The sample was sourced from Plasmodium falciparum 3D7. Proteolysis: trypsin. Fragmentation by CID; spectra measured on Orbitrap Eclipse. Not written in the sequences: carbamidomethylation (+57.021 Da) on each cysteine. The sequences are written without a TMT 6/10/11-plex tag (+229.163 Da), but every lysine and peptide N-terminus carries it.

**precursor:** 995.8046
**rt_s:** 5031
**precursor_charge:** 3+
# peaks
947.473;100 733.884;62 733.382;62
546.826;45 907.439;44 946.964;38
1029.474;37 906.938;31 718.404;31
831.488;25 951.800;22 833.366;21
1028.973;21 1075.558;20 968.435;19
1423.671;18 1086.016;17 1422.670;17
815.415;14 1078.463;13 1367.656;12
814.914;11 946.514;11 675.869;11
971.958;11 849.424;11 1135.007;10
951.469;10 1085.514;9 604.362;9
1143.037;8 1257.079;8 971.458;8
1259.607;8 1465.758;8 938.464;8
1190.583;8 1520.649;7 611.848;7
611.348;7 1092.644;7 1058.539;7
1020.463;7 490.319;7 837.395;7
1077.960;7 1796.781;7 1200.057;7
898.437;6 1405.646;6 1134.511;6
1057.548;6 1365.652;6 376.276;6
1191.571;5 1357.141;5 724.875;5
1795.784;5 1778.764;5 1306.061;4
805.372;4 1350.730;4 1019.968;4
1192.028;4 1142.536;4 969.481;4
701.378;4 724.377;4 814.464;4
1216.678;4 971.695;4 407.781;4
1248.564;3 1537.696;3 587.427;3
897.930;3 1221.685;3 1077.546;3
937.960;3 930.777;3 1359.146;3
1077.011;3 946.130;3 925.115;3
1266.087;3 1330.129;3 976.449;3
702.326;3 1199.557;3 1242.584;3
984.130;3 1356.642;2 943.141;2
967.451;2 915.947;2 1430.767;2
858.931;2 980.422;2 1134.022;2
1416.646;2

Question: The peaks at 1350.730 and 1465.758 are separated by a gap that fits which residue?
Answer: With a residue mass of 115.027, aspartate (D) matches the gap of 115.028.

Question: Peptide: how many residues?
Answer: Length: 18 residues.

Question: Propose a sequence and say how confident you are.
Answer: KLNYDEEDYS(ph)DEDINNNK - 99%

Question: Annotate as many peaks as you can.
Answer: {"376.28": "y1", "407.78": "b3++", "490.32": "y2", "546.83": "b5++", "587.43": "b1", "604.36": "y3", "611.35": "b6++", "611.85": "b6++ iso1", "675.87": "b7++", "701.38": "y4-NH3", "718.40": "y4", "724.38": "b8-H2O++", "724.88": "b8-NH3++", "733.38": "b8++", "733.88": "b8++ iso1", "814.46": "y5-NH3", "814.91": "b9++", "815.42": "b9++ iso1", "831.49": "y5", "849.42": "b10-H3PO4++", "906.94": "b11-H3PO4++", "907.44": "b11-H3PO4++ iso1", "946.51": "y6", "971.46": "b12-H3PO4++", "971.96": "b12-H3PO4++ iso1", "1028.97": "b13-H3PO4++", "1029.47": "b13-H3PO4++ iso1", "1057.55": "y7-H2O", "1058.54": "y7-NH3", "1075.56": "y7", "1077.96": "b13++", "1078.46": "b13++ iso1", "1085.51": "b14-H3PO4++", "1086.02": "b14-H3PO4++ iso1", "1092.64": "b5", "1134.51": "b14++", "1135.01": "b14++ iso1", "1142.54": "b15-H3PO4++", "1143.04": "b15-H3PO4++ iso1", "1190.58": "y8", "1199.56": "b16-H3PO4++", "1200.06": "b16-H3PO4++ iso1", "1221.69": "b6", "1259.61": "y9-H3PO4", "1350.73": "b7", "1422.67": "y10-H3PO4", "1423.67": "y10-H3PO4 iso1", "1465.76": "b8", "1520.65": "y10", "1537.70": "y11-H3PO4"}

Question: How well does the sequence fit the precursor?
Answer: Calc. m/z 995.8038, error +0.8 ppm.

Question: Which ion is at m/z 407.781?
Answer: mz=407.781; ion=b3++; description=the first 3 residues (KLN), charge 2+

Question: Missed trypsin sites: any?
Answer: Yes: after K1 (1 in all).

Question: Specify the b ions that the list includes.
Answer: b1, b3, b5, b6, b7, b8, b9, b13 and b14.